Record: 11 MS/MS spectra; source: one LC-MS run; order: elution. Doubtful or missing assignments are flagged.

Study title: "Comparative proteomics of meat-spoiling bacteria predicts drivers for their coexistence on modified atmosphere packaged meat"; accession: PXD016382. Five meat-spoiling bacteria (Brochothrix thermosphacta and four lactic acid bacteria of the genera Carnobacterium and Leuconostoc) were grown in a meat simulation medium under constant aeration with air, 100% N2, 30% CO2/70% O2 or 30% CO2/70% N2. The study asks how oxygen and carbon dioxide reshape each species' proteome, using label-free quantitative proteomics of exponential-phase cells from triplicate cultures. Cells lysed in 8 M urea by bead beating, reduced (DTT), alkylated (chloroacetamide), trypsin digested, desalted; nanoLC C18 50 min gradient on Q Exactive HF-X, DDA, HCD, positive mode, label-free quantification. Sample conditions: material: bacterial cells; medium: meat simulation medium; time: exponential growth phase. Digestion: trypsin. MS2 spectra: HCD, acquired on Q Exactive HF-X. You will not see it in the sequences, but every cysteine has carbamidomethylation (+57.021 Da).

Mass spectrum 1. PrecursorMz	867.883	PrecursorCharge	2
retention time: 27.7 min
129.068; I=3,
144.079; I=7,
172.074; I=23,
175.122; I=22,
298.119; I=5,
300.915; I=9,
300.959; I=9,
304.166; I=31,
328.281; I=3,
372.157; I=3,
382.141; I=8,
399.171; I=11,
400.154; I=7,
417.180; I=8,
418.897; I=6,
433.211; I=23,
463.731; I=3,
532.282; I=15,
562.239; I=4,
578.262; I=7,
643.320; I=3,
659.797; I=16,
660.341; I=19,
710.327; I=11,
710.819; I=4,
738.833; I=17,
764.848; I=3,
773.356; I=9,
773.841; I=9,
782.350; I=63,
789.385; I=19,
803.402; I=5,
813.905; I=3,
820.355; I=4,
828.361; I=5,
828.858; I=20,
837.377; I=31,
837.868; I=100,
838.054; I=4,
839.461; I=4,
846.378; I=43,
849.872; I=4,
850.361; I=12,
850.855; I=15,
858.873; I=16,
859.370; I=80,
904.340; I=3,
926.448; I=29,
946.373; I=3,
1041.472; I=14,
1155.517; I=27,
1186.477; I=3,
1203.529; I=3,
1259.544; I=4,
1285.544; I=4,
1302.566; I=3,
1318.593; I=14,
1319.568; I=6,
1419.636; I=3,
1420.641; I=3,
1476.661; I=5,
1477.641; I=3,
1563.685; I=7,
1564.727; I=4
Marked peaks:
175.122 y1
304.166 y2
433.211 y3
532.282 y4
660.341 y5
789.385 y6
926.448 y7
463.731 y7²⁺
1041.472 y8
1155.517 y9
578.262 y9²⁺
1318.593 y10
659.797 y10²⁺
1419.636 y11
710.327 y11²⁺
1476.661 y12
738.833 y12²⁺
1563.685 y13
782.350 y13²⁺
172.074 b1
417.180 b4
946.373 b8
1302.566 b11
643.320 y5-NH3
773.841 y13-NH3²⁺
298.119 b3-H2O
399.171 b4-H2O
400.154 b4-NH3
562.239 b5-H2O
144.079 a1
858.873 precursor-H2O²⁺
859.370 precursor-NH3²⁺
382.141 DHE internal
1420.641 y11 13C
Assignment: [Carbamyl]-QSGTYNDHEQVEER - fairly high

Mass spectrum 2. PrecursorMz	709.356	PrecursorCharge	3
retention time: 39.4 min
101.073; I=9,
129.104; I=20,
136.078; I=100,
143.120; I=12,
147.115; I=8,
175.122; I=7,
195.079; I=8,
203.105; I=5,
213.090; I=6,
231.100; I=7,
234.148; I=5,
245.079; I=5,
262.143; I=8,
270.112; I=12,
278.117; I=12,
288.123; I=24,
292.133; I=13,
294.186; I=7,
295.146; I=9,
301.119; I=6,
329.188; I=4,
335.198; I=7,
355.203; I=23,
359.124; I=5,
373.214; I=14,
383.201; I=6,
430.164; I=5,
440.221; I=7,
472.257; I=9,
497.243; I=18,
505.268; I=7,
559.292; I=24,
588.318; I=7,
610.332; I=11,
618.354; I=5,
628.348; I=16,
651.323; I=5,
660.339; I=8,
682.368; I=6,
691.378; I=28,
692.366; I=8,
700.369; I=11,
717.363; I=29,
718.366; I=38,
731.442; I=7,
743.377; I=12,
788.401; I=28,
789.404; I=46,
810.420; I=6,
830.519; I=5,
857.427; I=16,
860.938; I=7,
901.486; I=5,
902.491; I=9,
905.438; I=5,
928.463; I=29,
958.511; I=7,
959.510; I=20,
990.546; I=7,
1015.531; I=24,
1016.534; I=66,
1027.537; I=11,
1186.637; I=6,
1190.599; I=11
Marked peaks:
175.122 y1
628.348 y5
383.201 y6²⁺
928.463 y7
1027.537 y8
610.332 y5-H2O
505.268 y8-H2O²⁺
136.078 imm. Y
Assignment: EKFGKDMFDVYHEPINR with an M+1 precursor - medium

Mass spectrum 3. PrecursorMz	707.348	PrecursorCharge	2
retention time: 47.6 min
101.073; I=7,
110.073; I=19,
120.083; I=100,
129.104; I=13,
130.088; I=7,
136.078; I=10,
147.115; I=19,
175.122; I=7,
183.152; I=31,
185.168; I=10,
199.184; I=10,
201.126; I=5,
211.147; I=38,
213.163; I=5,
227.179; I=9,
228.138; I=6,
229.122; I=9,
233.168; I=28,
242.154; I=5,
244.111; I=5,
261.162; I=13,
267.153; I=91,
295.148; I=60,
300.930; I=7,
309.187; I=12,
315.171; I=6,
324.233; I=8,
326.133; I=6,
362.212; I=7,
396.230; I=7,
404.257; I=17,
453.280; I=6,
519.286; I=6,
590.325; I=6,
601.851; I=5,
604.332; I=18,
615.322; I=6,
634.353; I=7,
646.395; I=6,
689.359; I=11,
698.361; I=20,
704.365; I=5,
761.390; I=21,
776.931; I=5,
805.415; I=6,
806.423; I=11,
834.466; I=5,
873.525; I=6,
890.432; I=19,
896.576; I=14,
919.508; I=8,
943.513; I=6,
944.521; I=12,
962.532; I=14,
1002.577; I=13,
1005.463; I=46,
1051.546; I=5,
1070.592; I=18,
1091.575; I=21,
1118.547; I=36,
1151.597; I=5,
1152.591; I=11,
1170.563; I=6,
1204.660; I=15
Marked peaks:
147.115 y1
404.257 y4
519.286 y5
590.325 y6
704.365 y7
761.390 y8
890.432 y9
1005.463 y10
1118.547 y11
295.148 b2
129.104 y1-H2O
130.088 y1-NH3
267.153 a2
201.126 SL internal
229.122 ID internal
233.168 FI-CO internal
261.162 FI internal
120.083 imm. F
Assignment: FFIDEGNADGSLK with an M+1 precursor - high

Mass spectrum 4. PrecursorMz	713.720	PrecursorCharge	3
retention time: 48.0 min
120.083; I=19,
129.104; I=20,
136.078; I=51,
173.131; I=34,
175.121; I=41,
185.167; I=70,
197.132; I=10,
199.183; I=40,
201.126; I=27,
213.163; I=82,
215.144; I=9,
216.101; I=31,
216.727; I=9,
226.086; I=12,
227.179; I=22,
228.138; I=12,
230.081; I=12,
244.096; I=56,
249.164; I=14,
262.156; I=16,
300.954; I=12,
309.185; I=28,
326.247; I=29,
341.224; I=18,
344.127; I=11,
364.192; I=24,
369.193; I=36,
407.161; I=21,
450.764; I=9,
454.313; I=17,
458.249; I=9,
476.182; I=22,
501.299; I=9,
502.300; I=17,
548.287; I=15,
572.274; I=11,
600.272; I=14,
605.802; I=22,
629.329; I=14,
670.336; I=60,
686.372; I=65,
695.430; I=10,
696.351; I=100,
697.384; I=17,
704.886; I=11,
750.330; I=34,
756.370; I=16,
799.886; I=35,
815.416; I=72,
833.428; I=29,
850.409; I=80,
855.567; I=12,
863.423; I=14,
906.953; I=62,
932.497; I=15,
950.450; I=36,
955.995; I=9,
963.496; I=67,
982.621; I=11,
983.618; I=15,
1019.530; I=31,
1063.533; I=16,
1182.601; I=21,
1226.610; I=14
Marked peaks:
175.121 y1
262.156 y2
548.287 y10²⁺
605.802 y11²⁺
756.370 y14²⁺
799.886 y15²⁺
850.409 y16²⁺
906.953 y17²⁺
963.496 y18²⁺
213.163 b2
326.247 b3
686.372 b13²⁺
185.167 a2
136.078 imm. Y
Assignment: VLILTSSVDDRDGVGYVSSR with an M+1 precursor - high

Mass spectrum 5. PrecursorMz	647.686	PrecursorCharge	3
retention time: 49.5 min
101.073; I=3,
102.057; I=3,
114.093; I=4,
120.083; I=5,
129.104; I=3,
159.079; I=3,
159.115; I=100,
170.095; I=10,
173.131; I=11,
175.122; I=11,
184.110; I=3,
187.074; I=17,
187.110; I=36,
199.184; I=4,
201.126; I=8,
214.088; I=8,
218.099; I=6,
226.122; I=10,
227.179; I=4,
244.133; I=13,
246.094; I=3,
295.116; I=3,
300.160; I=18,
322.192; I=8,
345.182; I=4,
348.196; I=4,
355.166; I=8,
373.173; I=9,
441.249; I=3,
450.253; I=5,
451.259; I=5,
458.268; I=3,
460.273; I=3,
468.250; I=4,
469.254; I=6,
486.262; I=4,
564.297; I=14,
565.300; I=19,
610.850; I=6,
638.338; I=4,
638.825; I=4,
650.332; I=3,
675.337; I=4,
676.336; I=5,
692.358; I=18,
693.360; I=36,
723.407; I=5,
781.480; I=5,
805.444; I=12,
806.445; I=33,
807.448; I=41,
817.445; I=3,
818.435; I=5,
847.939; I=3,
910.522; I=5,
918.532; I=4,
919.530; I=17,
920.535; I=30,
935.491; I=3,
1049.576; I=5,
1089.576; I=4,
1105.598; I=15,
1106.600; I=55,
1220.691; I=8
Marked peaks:
175.122 y1
781.480 y7
910.522 y8
1220.691 y11
610.850 y11²⁺
723.407 y13²⁺
201.126 b2
348.196 b3
173.131 a2
101.073 imm. Q
102.057 imm. E
120.083 imm. F
Assignment: TVFM[Oxidation]PQPNVESAVVHLR with an M+1 precursor - medium

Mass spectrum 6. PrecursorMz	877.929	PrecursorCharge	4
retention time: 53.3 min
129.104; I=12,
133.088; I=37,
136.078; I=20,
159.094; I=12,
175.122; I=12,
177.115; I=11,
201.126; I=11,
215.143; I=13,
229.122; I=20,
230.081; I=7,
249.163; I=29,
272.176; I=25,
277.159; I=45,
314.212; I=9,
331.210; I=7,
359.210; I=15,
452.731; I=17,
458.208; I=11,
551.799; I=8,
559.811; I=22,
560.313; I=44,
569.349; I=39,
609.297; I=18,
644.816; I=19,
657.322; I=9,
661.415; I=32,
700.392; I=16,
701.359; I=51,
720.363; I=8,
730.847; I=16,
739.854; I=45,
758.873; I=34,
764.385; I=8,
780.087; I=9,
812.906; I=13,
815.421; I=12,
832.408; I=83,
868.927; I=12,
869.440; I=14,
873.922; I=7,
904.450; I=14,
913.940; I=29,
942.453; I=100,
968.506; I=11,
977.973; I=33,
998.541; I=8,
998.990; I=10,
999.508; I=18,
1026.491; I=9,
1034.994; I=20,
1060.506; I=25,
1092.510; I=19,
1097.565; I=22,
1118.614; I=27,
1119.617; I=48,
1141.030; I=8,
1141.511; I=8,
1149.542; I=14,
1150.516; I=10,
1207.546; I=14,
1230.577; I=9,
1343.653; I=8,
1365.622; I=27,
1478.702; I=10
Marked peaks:
175.122 y1
904.450 y7
452.731 y7²⁺
609.297 y10²⁺
644.816 y11²⁺
701.359 y12²⁺
758.873 y13²⁺
832.408 y14²⁺
913.940 y15²⁺
942.453 y16²⁺
977.973 y17²⁺
1034.994 y18²⁺
1092.510 y19²⁺
229.122 b2
1097.565 b10
720.363 b13²⁺
812.906 b15²⁺
201.126 a2
215.143 TL internal
230.081 ND internal
136.078 imm. Y
Assignment: LDENGKPTLELNDNAGYFDLAPTDLGENCRR with an M+1 precursor - high

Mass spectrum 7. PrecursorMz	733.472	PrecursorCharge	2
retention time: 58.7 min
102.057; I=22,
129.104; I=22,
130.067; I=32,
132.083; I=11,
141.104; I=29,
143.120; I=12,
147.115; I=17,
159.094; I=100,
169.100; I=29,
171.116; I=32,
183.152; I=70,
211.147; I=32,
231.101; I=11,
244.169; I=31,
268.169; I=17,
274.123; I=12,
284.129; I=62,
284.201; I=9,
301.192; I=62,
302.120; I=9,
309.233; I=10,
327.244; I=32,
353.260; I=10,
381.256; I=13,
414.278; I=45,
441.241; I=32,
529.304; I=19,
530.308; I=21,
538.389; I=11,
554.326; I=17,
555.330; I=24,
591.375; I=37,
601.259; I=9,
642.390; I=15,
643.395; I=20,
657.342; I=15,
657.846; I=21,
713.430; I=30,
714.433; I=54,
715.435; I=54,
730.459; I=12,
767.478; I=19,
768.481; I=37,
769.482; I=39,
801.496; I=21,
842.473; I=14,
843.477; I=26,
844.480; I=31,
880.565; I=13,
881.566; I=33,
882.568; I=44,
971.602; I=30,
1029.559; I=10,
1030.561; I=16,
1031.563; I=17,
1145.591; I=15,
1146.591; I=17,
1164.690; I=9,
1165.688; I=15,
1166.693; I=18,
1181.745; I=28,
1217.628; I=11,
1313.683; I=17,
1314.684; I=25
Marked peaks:
147.115 y1
730.459 y7
801.496 y8
971.602 y10
1181.745 y12
591.375 y12²⁺
171.116 b2
284.201 b3
381.256 b4
129.104 y1-H2O
642.390 y6-NH3
713.430 y7-NH3
143.120 a2
353.260 a4
643.395 y6-NH3 13C
714.433 y7-NH3 13C
Assignment: AVIPLGLAASQIAIK with an M+1 precursor - low; or GLIPLGLAASQIAIK with an M+1 precursor - low
More than one sequence is compatible with the scan.

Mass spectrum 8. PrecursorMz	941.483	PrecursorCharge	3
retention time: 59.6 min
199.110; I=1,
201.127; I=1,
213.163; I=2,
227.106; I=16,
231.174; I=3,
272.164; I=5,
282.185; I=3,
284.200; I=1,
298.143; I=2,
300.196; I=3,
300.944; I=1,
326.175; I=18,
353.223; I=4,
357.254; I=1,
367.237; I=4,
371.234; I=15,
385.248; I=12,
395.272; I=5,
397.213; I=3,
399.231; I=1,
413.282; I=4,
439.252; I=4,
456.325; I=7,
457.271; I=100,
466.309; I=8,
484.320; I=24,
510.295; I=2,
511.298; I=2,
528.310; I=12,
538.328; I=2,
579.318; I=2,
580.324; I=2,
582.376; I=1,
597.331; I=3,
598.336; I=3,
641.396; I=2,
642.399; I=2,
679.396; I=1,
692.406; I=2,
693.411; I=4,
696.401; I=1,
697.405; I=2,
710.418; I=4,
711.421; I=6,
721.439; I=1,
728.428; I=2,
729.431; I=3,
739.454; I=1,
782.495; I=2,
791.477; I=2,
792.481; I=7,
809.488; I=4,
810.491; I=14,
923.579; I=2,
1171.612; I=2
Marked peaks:
1171.612 y11
Assignment: ATLPQPWDNISEQVAPDDVLEGTVAR with an M+1 precursor - very low; or ATLPQPWDN[Deamidated]ISEQVAPDDVLEGTVAR - very low; or ATLPQPWDNISEQ[Deamidated]VAPDDVLEGTVAR - very low
Deamidation and a 13C precursor both add about 1 Da.

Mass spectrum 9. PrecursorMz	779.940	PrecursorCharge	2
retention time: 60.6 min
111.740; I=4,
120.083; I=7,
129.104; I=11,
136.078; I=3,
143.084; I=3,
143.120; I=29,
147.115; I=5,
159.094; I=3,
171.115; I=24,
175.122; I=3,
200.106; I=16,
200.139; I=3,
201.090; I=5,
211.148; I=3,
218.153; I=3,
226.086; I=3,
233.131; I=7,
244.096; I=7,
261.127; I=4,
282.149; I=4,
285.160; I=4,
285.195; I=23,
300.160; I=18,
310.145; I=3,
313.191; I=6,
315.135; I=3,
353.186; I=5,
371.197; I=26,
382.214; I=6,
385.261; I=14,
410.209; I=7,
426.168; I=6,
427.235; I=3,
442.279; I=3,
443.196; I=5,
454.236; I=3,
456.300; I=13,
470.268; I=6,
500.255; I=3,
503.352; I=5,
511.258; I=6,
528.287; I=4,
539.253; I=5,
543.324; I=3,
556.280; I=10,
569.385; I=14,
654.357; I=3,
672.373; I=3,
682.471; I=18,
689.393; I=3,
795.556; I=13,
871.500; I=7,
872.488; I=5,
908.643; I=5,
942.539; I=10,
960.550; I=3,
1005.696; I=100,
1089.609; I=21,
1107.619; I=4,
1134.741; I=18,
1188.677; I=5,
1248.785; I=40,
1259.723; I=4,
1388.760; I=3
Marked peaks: no ion series assigned
Assignment: unknown

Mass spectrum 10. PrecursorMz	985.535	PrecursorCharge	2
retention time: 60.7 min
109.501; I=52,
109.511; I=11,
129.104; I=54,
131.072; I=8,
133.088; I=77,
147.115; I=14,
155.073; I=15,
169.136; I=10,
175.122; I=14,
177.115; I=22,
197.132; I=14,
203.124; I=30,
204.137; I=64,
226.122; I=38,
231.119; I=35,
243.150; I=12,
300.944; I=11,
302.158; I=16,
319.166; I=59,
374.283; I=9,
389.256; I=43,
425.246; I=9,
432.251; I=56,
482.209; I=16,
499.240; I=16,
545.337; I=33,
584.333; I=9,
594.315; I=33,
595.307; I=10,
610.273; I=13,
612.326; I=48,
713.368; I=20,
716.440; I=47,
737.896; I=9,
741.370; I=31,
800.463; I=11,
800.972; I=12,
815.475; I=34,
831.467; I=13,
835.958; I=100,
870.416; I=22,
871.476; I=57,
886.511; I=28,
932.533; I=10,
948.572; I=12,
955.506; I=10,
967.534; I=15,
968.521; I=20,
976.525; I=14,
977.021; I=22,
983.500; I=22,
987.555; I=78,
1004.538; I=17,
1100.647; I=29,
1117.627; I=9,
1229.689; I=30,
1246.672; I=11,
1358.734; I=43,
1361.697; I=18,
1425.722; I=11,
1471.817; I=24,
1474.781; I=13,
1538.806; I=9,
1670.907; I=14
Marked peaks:
147.115 y1
204.137 y2
319.166 y3
432.251 y4
545.337 y5
815.475 y8
886.511 y9
987.555 y10
1100.647 y11
1229.689 y12
1358.734 y13
1471.817 y14
800.463 y15²⁺
499.240 b4
612.326 b5
741.370 b6
870.416 b7
983.500 b8
1425.722 b13
713.368 b13²⁺
1538.806 b14
129.104 y1-H2O
482.209 b4-NH3
594.315 b5-H2O
584.333 a5
955.506 a8
976.525 precursor-H2O²⁺
977.021 precursor-NH3²⁺
226.122 N[Ammonia-loss]K internal
Assignment: CLN[Ammonia-loss]KLEEITAGNVIIDGK - medium

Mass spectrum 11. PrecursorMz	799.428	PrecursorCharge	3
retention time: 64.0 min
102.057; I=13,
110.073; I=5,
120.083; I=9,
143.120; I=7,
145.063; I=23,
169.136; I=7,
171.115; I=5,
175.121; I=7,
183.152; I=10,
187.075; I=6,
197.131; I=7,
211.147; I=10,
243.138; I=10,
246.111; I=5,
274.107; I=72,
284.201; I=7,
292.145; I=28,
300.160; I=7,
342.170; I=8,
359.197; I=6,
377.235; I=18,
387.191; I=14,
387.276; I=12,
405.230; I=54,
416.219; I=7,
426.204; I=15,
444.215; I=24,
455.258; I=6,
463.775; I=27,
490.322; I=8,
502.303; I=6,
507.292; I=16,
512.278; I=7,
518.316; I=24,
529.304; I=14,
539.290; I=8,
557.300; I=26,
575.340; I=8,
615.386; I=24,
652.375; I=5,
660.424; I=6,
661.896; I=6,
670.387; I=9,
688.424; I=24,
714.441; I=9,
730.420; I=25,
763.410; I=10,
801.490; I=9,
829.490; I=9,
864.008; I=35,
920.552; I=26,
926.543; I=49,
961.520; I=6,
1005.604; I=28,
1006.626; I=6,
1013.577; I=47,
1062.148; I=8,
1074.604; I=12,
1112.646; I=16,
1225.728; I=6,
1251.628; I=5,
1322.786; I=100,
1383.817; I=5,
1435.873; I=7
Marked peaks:
763.410 y7
171.115 b2
143.120 a2
120.083 imm. F
Assignment: AVGLSGYLLGVNPFDQPGVEAYK with an M+2 precursor - very low